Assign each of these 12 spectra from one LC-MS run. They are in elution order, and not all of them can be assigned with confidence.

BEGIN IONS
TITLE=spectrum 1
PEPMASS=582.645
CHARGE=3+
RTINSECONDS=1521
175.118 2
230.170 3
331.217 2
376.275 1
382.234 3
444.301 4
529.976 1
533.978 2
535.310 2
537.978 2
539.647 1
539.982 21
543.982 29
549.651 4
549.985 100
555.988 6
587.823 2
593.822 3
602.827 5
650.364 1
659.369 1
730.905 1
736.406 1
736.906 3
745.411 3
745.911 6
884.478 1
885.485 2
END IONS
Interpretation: [+229.1629]-TLPS[+79.9663]TSSSGSK[+229.1629]R
Conf.: doubtful
Close rivals: [+229.1629]-TLPSTSS[+79.9663]SGSK[+229.1629]R (doubtful); [+229.1629]-TLPSTS[+79.9663]SSGSK[+229.1629]R (doubtful); [+229.1629]-TLPST[+79.9663]SSSGSK[+229.1629]R (doubtful)
Explained peaks under the best match: 175.118 y1, 230.170 intact tag, 331.217 b1, 382.234 y5 2+, 444.301 b2, 549.985 precursor-H3PO4 3+, 602.827 y10-H3PO4 2+, 659.369 y11-H3PO4 2+, 885.485 b7-H3PO4

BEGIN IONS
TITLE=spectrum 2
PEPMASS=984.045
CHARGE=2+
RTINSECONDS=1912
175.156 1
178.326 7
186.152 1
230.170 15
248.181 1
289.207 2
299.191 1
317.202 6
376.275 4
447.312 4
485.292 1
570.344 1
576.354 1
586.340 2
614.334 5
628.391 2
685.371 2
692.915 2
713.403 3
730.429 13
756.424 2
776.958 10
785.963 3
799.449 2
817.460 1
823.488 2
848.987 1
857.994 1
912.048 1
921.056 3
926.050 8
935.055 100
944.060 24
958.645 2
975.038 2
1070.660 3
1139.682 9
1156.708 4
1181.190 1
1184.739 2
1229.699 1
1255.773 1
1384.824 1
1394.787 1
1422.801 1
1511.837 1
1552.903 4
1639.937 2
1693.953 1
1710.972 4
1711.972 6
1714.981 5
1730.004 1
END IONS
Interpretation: [+229.1629]-SPAEVK[+229.1629]S[+79.9663]PGEAK[+229.1629]
Conf.: confident
Modified residues: a TMT 6/10/11-plex tag on the N-terminus, a TMT 6/10/11-plex tag on K6, phosphorylation on S7 and a TMT 6/10/11-plex tag on K12
Cleavages seen: 9 of 11
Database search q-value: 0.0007
Explained peaks: 230.170 intact tag, 289.207 a1, 317.202 b1, 376.275 y1, 447.312 y2, 485.292 b3, 570.344 b7-H3PO4 2+, 576.354 y3, 586.340 a4, 614.334 b4, 628.391 y8-H3PO4 2+, 692.915 y9-H3PO4 2+, 713.403 b5, 730.429 y5, 776.958 y11-H3PO4 2+, 799.449 y6-H3PO4, 935.055 precursor-H3PO4 2+, 975.038 precursor-H2O 2+, 1070.660 b6, 1139.682 b7-H3PO4, 1156.708 y7-H3PO4, 1255.773 y8-H3PO4, 1384.824 y9-H3PO4, 1422.801 b10-H3PO4, 1552.903 y11-H3PO4

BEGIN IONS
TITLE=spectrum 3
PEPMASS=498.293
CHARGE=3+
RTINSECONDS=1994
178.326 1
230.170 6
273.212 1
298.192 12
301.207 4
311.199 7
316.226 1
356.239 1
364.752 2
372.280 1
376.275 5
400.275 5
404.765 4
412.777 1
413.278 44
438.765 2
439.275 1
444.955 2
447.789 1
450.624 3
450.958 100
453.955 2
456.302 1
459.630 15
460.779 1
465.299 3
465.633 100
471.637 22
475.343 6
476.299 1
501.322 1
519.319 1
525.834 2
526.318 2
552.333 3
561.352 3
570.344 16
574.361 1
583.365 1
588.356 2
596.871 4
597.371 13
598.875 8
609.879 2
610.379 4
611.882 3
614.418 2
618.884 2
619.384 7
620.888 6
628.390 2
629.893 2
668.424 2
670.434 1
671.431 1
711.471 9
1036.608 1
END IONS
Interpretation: [+229.1629]-AVTS[+79.9663]PPRVK[+229.1629]
Conf.: confident
Modified residues: a TMT 6/10/11-plex tag on the N-terminus, phosphorylation on S4 and a TMT 6/10/11-plex tag on K9
Cleavages seen: 8 of 8
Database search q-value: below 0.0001
Explained peaks: 230.170 intact tag, 273.212 a1, 301.207 b1, 316.226 y3 2+, 356.239 y4-NH3 2+, 364.752 y4 2+, 372.280 a2, 376.275 y1, 400.275 b2, 404.765 y5-NH3 2+, 413.278 y5 2+, 447.789 y6-H3PO4 2+, 460.779 b7-H3PO4 2+, 465.633 precursor-H3PO4 3+, 475.343 y2, 501.322 b3, 570.344 b4-H3PO4, 614.418 y3-NH3, 711.471 y4-NH3

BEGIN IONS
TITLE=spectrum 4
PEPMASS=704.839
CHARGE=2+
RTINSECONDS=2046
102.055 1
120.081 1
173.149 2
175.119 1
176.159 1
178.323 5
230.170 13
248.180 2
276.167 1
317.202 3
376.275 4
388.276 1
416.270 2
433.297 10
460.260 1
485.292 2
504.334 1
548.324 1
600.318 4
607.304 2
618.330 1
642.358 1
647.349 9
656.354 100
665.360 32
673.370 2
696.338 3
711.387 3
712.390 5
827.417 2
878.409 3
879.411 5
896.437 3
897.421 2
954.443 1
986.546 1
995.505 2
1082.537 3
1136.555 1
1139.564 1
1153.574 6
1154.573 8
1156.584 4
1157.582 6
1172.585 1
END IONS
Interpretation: [+229.1629]-SVS[+79.9663]DYDGK[+229.1629]
Conf.: fairly confident
Modified residues: a TMT 6/10/11-plex tag on the N-terminus, phosphorylation on S3 and a TMT 6/10/11-plex tag on K8
Cleavages seen: 6 of 7
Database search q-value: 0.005
Explained peaks: 230.170 intact tag, 317.202 b1, 376.275 y1, 388.276 a2, 416.270 b2, 433.297 y2, 485.292 b3-H3PO4, 548.324 y3, 600.318 b4-H3PO4, 711.387 y4, 878.409 b6-H3PO4

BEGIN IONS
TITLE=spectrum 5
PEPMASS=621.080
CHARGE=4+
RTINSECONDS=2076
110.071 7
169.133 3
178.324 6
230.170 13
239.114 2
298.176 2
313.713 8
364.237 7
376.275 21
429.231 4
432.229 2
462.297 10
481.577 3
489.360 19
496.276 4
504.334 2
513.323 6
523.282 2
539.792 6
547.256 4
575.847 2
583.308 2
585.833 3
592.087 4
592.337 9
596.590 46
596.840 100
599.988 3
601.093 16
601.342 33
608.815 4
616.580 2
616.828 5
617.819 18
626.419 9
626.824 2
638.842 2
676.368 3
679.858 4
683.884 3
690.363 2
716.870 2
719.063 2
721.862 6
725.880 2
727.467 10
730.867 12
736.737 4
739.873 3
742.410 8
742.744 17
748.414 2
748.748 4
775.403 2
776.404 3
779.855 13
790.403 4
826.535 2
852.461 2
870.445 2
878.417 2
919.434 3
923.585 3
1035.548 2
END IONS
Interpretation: [+229.1629]-SDDSK[+229.1629]SSS[+79.9663]PEPVTHLK[+229.1629]
Conf.: fairly confident
Modified residues: a TMT 6/10/11-plex tag on the N-terminus, a TMT 6/10/11-plex tag on K5, phosphorylation on S8 and a TMT 6/10/11-plex tag on K16
Cleavages seen: 11 of 15
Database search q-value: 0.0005
Explained peaks: 110.071 immonium H, 230.170 intact tag, 239.114 int. TH, 298.176 int. PVT, 313.713 y3 2+, 364.237 y4 2+, 376.275 y1, 432.229 b2, 462.297 y6 2+, 489.360 y2, 496.276 b5 2+, 539.792 b6 2+, 547.256 b3, 583.308 b7 2+, 617.819 b8-H3PO4 2+, 626.419 y3, 727.467 y4, 730.867 b10-H3PO4 2+, 779.855 b10 2+, 826.535 y5, 919.434 b13-H2O 2+, 923.585 y6

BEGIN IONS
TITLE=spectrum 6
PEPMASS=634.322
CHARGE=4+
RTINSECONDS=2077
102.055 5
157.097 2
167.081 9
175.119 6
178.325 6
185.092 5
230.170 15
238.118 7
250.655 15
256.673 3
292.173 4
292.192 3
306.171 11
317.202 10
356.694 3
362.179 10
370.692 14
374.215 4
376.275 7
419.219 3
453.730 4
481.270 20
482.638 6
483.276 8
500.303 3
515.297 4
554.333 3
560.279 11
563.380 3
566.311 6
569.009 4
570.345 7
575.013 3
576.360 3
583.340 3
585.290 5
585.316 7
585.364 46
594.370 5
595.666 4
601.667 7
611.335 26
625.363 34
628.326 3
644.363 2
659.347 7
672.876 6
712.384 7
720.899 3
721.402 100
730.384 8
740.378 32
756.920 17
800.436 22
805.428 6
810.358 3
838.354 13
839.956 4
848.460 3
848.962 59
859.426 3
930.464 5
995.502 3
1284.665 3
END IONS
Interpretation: [+229.1629]-SPS[+79.9663]QEPSAPGK[+229.1629]AEAVGEQAR
Conf.: fairly confident
Close rivals: [+229.1629]-S[+79.9663]PSQEPSAPGK[+229.1629]AEAVGEQAR (doubtful)
Modified residues: a TMT 6/10/11-plex tag on the N-terminus, phosphorylation on S3 and a TMT 6/10/11-plex tag on K11
Cleavages seen: 14 of 19
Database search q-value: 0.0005
Explained peaks under the best match: 102.055 immonium E, 157.097 int. VG, 167.081 int. PS-H2O, 175.119 y1, 185.092 int. PS, 230.170 intact tag, 317.202 b1, 356.694 y7-H2O 2+, 374.215 y3, 481.270 y12 3+, 483.276 b3-H3PO4, 560.279 y5, 566.311 y15 3+, 611.335 b4-H3PO4, 644.363 y10 2+, 659.347 y6, 672.876 y11 2+, 721.402 y12 2+, 730.384 y7, 740.378 b5-H3PO4, 756.920 y13 2+, 800.436 y14 2+, 810.358 a5, 838.354 b5, 839.956 y15-H2O 2+, 848.962 y15 2+, 859.426 y8, 930.464 y9, 995.502 b8-H3PO4

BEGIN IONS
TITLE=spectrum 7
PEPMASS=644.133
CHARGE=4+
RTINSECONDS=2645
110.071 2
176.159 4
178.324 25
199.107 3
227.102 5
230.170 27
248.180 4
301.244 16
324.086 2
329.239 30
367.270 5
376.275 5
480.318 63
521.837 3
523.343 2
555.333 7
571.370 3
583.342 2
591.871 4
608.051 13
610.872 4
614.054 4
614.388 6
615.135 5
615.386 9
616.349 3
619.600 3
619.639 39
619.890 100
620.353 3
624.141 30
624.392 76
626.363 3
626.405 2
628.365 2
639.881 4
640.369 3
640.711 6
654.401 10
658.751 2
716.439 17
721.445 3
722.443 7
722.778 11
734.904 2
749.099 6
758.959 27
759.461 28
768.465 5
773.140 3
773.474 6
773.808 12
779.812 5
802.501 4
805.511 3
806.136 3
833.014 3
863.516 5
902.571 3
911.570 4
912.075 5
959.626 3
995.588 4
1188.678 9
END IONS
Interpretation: [+229.1629]-VPEVPPK[+229.1629]EVT[+79.9663]PEK[+229.1629]K[+229.1629]
Conf.: confident
Modified residues: a TMT 6/10/11-plex tag on the N-terminus, a TMT 6/10/11-plex tag on K7, phosphorylation on T10, a TMT 6/10/11-plex tag on K13 and a TMT 6/10/11-plex tag on K14
Cleavages seen: 8 of 13
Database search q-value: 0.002
Explained peaks: 230.170 intact tag, 301.244 a1, 329.239 b1, 367.270 y2 2+, 376.275 y1, 480.318 y4 2+, 521.837 y5-H3PO4 2+, 555.333 b3, 571.370 y6-H3PO4 2+, 619.639 precursor-H3PO4 4+, 619.890 precursor-H3PO4 4+ M+1, 620.353 y6 2+, 626.405 a4, 639.881 precursor-NH3 4+, 640.711 y10 3+, 654.401 b4, 749.099 y13 3+, 758.959 b10-H3PO4 2+, 759.461 b10-H3PO4 2+ M+1, 863.516 y8 2+, 911.570 y10-H3PO4 2+, 912.075 y10-H3PO4 2+ M+1, 959.626 y4

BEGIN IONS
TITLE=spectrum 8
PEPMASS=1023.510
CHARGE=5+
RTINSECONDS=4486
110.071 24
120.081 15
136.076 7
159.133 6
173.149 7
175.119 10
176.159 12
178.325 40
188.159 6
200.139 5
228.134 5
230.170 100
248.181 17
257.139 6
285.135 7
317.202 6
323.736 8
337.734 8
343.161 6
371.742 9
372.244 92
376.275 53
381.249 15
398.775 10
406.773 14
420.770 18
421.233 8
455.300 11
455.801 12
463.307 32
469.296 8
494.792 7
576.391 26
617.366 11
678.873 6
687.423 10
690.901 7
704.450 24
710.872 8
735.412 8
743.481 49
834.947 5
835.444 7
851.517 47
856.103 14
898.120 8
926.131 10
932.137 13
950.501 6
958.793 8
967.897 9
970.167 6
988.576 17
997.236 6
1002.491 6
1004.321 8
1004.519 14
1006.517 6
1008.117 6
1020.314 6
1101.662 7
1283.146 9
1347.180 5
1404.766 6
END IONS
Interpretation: [+229.1629]-SK[+229.1629]S[+79.9663]PPPPEEEAK[+229.1629]DEEEDQTLVNLDTYTSDLHFQISK[+229.1629]
Conf.: fairly confident
Modified residues: a TMT 6/10/11-plex tag on the N-terminus, a TMT 6/10/11-plex tag on K2, phosphorylation on S3, a TMT 6/10/11-plex tag on K12 and a TMT 6/10/11-plex tag on K36
Cleavages seen: 12 of 35
Explained peaks: 110.071 immonium H, 120.081 immonium F, 136.076 immonium Y, 200.139 int. NL-CO, 228.134 int. NL, 230.170 intact tag, 257.139 int. HF-CO, 285.135 int. HF, 317.202 b1, 337.734 b2 2+, 343.161 int. NLD, 372.244 b3-H3PO4 2+, 376.275 y1, 420.770 b4-H3PO4 2+, 421.233 b3 2+, 463.307 y2, 469.296 b5-H3PO4 2+, 494.792 y6 2+, 576.391 y3, 687.423 y4-NH3, 704.450 y4, 743.481 b3-H3PO4, 834.947 y12 2+, 835.444 y12 2+ M+1, 851.517 y5, 988.576 y6, 1101.662 y7, 1404.766 y10

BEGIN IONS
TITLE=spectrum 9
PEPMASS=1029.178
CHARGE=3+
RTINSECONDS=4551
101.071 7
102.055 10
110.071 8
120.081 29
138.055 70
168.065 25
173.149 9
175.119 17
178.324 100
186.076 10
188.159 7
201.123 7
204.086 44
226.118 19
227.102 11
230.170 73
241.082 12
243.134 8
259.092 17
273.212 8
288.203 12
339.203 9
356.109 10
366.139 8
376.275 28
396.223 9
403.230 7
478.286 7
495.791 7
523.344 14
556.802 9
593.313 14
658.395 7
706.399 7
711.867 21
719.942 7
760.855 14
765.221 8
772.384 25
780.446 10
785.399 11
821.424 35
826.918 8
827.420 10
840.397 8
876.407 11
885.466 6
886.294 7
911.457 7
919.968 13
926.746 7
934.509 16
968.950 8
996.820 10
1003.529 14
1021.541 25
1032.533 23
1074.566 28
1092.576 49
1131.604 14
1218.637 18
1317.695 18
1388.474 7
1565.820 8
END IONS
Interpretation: [+229.1629]-NK[+229.1629]YGS[+79.9663]ETSDFTVSVFIPEEELR
Conf.: fairly confident
Modified residues: a TMT 6/10/11-plex tag on the N-terminus, a TMT 6/10/11-plex tag on K2 and phosphorylation on S5
Cleavages seen: 9 of 21
Explained peaks: 102.055 immonium E, 120.081 immonium F, 175.119 y1, 230.170 intact tag, 288.203 y2, 495.791 b5-H3PO4 2+, 711.867 b9-H3PO4 2+, 760.855 b9 2+, 772.384 y6, 785.399 b10-H3PO4 2+, 876.407 b11-NH3 2+, 885.466 y7, 968.950 b13-H2O 2+, 1032.533 y8, 1131.604 y9, 1218.637 y10, 1317.695 y11, 1565.820 y13

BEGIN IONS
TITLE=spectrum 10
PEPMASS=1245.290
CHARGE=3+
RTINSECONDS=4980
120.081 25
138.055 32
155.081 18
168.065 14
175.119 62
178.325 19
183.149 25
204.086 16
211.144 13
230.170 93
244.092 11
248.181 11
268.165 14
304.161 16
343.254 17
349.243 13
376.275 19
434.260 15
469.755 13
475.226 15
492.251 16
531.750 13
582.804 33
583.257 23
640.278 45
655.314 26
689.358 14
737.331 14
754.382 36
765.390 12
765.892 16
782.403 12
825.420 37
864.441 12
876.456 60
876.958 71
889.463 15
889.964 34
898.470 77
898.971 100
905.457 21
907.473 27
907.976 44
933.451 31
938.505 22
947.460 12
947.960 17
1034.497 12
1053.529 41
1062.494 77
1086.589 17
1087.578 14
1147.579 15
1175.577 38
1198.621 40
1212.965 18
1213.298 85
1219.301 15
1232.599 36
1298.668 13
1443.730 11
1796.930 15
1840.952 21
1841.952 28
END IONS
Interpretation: [+229.1629]-FGC[+45.9877]GPPVEIGPILAVDPLGPPTS[+79.9663]PERLTYTER
Conf.: leaning
Close rivals: [+229.1629]-FGC[+45.9877]GPPVEIGPILAVDPLGPPT[+79.9663]SPERLTYTER (doubtful)
Explained peaks under the best match: 120.081 immonium F, 175.119 y1, 230.170 intact tag, 268.165 int. IGP, 304.161 y2, 349.243 a1, 434.260 b2, 469.755 y7 2+, 582.804 y9 2+, 583.257 b3, 640.278 b4, 737.331 b5, 782.403 y6, 898.470 y16-H3PO4 2+, 898.971 y16-H3PO4 2+ M+1, 905.457 a7, 933.451 b7, 938.505 y7, 947.460 y16 2+, 947.960 y16 2+ M+1, 1034.497 a8, 1062.494 b8, 1147.579 y9-NH3, 1175.577 b9, 1232.599 b10, 1840.952 b16, 1841.952 b16 M+1

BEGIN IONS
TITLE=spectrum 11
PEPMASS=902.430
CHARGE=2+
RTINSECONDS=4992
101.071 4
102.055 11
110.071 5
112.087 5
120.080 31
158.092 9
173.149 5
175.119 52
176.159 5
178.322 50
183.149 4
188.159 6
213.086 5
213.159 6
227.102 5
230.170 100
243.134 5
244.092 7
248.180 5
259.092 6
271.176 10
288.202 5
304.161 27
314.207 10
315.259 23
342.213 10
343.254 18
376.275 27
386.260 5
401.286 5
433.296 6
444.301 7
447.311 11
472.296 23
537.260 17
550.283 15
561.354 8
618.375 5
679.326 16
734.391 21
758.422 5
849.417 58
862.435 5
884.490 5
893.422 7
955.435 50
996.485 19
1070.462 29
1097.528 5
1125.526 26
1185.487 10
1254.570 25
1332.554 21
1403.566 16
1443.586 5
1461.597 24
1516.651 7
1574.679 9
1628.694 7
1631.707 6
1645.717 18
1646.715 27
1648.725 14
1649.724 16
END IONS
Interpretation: [+229.1629]-IEFDDFEEC[+45.9877]LLR
Conf.: confident
Modified residues: a TMT 6/10/11-plex tag on the N-terminus and methylthio (MMTS) blocking on C9
Cleavages seen: 11 of 11
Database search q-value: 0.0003
Explained peaks: 102.055 immonium E, 112.087 immonium R-NH3, 120.080 immonium F, 158.092 y1-NH3, 175.119 y1, 230.170 intact tag, 259.092 int. EE, 271.176 y2-NH3, 288.202 y2, 315.259 a1, 343.254 b1, 401.286 y3, 444.301 a2, 472.296 b2, 550.283 y4, 679.326 y5, 734.391 b4, 849.417 b5, 893.422 precursor-H2O 2+, 955.435 y7, 996.485 b6, 1070.462 y8, 1097.528 a7, 1125.526 b7, 1185.487 y9, 1254.570 b8, 1332.554 y10, 1403.566 b9, 1443.586 y11-H2O, 1461.597 y11, 1516.651 b10

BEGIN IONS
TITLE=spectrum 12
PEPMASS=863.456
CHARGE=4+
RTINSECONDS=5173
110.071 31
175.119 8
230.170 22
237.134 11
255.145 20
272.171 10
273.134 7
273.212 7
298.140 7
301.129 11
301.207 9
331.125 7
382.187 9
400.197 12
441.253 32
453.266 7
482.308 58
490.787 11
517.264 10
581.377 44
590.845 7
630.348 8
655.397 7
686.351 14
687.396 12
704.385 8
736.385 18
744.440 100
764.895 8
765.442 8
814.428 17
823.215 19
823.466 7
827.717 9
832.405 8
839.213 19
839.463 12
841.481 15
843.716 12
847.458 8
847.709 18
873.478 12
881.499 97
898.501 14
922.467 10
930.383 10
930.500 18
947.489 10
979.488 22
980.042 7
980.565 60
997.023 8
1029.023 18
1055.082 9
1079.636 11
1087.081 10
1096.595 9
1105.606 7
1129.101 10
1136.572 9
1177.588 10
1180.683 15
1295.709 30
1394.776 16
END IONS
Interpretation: [+229.1629]-AM[+15.9949]S[+79.9663]LSDALK[+229.1629]GVTDNVVDTVVHYVPLPR
Conf.: fairly confident
Close rivals: [+229.1629]-AM[+15.9949]SLS[+79.9663]DALK[+229.1629]GVTDNVVDTVVHYVPLPR (doubtful)
Modified residues: a TMT 6/10/11-plex tag on the N-terminus, oxidation on M2, phosphorylation on S3 and a TMT 6/10/11-plex tag on K9
Cleavages seen: 18 of 26
Explained peaks under the best match: 110.071 immonium H, 175.119 y1, 230.170 intact tag, 237.134 int. VH, 255.145 y2-NH3, 272.171 y2, 273.134 int. HY-CO, 273.212 a1, 301.129 int. HY, 301.207 b1, 331.125 int. TDN, 400.197 int. VHY, 441.253 y7 2+, 482.308 y4, 490.787 y8 2+, 517.264 b3-H3PO4, 581.377 y5, 590.845 y10 2+, 630.348 b4-H3PO4, 687.396 b9-H3PO4 2+, 736.385 b9 2+, 744.440 y6, 764.895 b10 2+, 765.442 b11-H3PO4 2+, 814.428 b11 2+, 832.405 b6-H3PO4, 847.458 precursor-CH4SO 4+, 847.709 precursor-CH4SO 4+ M+1, 873.478 b13-H3PO4 2+, 881.499 y7, 922.467 b13 2+, 930.383 b6, 930.500 b14-H3PO4 2+, 979.488 b14 2+, 980.042 b15-H3PO4 2+, 980.565 y8, 1029.023 b15 2+, 1079.636 y9, 1087.081 b17-H3PO4 2+, 1177.588 b18-H2O 2+, 1180.683 y10, 1295.709 y11, 1394.776 y12

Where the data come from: Sampled organism(s): Mus musculus. Sample details: strain: C57BL/6J; material: quadriceps muscle; extract: TiO2 phosphopeptide enrichment (acetyl-lysine flow-through); sex: female; mixed groups: young, aged, aged + Corylin, pooled reference. Proteins were proteolysed with trypsin. Measurements were performed with Orbitrap Fusion Lumos as the instrument.